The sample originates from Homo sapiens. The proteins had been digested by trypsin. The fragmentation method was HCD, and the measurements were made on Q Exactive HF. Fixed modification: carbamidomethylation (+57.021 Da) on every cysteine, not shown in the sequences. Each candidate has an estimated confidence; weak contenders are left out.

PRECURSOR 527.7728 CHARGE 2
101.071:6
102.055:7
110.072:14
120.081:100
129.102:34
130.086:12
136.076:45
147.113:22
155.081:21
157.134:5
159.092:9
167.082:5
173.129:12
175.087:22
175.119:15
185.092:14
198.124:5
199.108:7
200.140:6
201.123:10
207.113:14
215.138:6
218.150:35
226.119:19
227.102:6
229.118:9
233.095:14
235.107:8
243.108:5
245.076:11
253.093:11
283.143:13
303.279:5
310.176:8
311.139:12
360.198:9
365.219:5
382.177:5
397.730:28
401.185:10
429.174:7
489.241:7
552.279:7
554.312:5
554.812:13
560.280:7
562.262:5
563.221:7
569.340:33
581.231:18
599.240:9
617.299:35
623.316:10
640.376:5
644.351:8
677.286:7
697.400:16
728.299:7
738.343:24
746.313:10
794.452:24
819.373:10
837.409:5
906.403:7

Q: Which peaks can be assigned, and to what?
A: y1 at 175.119 | y5 at 569.340 | y6 at 640.376 | y7 at 697.400 | y8 at 794.452 | y8^2+ at 397.730 | a1 at 102.055 | a2 at 233.095

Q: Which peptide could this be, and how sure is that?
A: EMPGAPSPLR
P(correct): 99%

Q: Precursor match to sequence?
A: Error +3.2 ppm vs. calculated m/z 527.7711.